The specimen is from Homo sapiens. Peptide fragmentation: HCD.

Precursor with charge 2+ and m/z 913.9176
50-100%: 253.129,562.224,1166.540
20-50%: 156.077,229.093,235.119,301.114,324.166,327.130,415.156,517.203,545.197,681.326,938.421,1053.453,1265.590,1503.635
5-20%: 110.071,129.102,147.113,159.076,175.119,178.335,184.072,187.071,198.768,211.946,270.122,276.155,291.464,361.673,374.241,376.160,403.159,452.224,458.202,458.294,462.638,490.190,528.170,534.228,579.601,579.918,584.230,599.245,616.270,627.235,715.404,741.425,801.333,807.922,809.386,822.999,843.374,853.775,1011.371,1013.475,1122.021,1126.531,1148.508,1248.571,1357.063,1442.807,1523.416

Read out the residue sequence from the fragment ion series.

The precursor's neutral mass is 1825.821 Da, given m/z 913.9176 and charge 2+.

y ladder as read from the C-terminus, with water plus a proton (19.018) as the base:
y1 156.077: +137.059 = H
y2 253.129: +97.052 = P
y3 324.166: +71.037 = A
y4 452.224: +128.058 = Q
y6 681.326: +229.102 = a gap that may be Q + T (this step gives no order)
y7 809.386: +128.060 = Q
y8 938.421: +129.035 = E
y9 1053.453: +115.032 = D
y10 1166.540: +113.087 = L/I
MH+ minus the last y ion: 660.29 = a stretch of undetermined residues

b series read N-terminus first; origin at a proton (1.007):
b 187.071: +186.064 = a gap that may be W, or A + D, or E + G (this step gives no order)
b 301.114: +114.043 = N
b 415.156: +114.042 = N
b 562.224: +147.068 = F

The complement of y 1166.540 lies 99.07 from b 562.224: V

Together the steps give [186.064 Da]NNFVLDEQ[229.102 Da]QAPH, with each open stretch written as its mass. Read L as L or I.

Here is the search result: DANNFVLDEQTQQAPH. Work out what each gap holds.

DA weighs 186.064, for the gap of 186.064.
TQ weighs 229.106, for the gap of 229.102.
The peptide's calculated mass is 1825.823 Da.

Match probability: 0.99
Assignments: y1 +H (156.077), y2 +P (253.129), y3 +A (324.166), y4 +Q (452.224), y6 +TQ (681.326), y7 +Q (809.386), y8 +E (938.421), y9 +D (1053.453), y10 +L (1166.540), b2 +DA (187.071), b3 +N (301.114), b4 +N (415.156), b5 +F (562.224), y2-H2O (235.119), y11-NH3 (1248.571), b5-NH3 (545.197), a2 (159.076), a5 (534.228), internal NN (229.093), internal NNF (376.160), immonium H (110.071)